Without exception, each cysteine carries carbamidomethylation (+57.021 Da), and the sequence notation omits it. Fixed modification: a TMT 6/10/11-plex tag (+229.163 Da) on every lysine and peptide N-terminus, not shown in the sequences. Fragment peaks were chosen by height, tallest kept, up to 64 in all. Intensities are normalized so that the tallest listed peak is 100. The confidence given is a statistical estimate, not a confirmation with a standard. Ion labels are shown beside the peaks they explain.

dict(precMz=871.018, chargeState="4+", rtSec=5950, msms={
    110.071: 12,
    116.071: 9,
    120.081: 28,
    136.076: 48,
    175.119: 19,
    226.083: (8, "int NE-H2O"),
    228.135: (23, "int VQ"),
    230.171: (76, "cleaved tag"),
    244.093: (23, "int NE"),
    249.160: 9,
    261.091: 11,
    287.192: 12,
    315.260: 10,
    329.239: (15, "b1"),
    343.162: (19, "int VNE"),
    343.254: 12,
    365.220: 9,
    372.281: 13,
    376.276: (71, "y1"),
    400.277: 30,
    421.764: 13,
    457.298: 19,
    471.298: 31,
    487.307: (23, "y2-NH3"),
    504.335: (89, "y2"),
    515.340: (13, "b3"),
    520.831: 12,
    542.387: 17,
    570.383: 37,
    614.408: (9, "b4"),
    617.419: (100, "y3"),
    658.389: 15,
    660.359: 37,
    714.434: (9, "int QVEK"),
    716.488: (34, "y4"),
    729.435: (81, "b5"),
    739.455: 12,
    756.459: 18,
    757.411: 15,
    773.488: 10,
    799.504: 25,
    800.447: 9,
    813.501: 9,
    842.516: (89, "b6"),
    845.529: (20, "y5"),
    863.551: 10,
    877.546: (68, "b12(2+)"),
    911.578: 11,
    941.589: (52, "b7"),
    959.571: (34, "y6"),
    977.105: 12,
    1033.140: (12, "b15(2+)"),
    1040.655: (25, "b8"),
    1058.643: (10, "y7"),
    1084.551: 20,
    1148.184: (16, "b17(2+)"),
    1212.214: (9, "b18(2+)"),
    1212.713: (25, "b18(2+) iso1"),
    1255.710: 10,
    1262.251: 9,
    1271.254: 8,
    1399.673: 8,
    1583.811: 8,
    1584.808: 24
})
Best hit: VSVVDLVVQVEKPTITEQVNEVLQK
Posterior probability: 99%
Modified residues: only the fixed ones
Formula: C148[13C]12H273N34[15N]3O47
Theoretical neutral mass: 3480.0423 Da
Intensity explained: 61%
Measured neutral mass: 3480.043 Da
Peptide ends: one end was not made by the enzyme
Order not fixed by the main ion series: S2-V3, Q9-K12, P13-I15, T16-E17

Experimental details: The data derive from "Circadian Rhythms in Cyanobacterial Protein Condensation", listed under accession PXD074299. Taxon: Synechococcus elongatus PCC 7942 = FACHB-805. Recorded for this sample: strain: PCC 7942; time: dawn; extract: soluble supernatant fraction. Proteins were proteolysed with trypsin. The instrument was Orbitrap Fusion Lumos, and the fragmentation method was HCD.